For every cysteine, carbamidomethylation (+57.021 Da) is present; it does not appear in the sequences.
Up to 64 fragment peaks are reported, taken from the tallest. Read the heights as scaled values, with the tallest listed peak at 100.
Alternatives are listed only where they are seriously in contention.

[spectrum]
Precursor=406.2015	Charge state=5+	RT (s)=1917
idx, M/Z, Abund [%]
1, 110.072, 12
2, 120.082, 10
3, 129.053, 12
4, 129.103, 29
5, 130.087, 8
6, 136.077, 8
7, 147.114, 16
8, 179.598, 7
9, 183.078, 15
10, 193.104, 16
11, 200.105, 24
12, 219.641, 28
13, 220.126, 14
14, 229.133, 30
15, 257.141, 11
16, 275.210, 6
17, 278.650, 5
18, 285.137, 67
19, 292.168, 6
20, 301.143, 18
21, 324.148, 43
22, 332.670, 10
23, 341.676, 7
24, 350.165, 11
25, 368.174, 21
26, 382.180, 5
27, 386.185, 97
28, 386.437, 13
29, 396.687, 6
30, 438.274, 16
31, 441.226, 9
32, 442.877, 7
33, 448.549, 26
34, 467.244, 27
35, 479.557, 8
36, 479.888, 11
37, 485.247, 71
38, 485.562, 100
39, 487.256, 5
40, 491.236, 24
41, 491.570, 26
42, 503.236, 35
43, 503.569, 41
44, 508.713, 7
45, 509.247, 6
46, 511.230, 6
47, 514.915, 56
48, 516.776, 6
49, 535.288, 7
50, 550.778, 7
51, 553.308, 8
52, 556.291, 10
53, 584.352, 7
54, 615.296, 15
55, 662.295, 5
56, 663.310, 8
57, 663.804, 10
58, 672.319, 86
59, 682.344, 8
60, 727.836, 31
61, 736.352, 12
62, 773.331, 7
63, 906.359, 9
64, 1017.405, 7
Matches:
* HFTVAQNERFDEDYKK [99%]
Molecular formula: C90H131N25O29 | Mass error: +8.2 ppm | Backbone bonds with an ion: 12 of 15 | Species: Homo sapiens | Precursor neutral mass: 2025.971 Da | Order taken from the database: H1-F2, R9-D11
Explained peaks: 110.072: imm H | 120.082: imm F | 129.103: y1-H2O | 130.087: y1-NH3 | 136.077: imm Y | 147.114: y1 | 200.105: int AQ | 219.641: y3 2+ | 257.141: a2 | 275.210: y2 | 278.650: b5 2+ | 285.137: b2 | 292.168: int YK | 332.670: y5-H2O 2+ | 341.676: y5 2+ | 368.174: b3-H2O | 386.185: b3 | 438.274: y3 | 448.549: y10 3+ | 467.244: b4-H2O | 491.236: y11 3+ | 491.570: y11 3+ isotope | 514.915: y12 3+ | 535.288: y4-H2O | 550.778: y8 2+ | 553.308: y4 | 556.291: b5 | 615.296: y9 2+ | 663.310: y10-H2O 2+ | 663.804: y10-NH3 2+ | 672.319: y10 2+ | 682.344: y5 | 727.836: y11-NH3 2+ | 736.352: y11 2+

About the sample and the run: The sample was prepared from Homo sapiens. Peptides were generated by digestion with trypsin. The fragments were produced by HCD.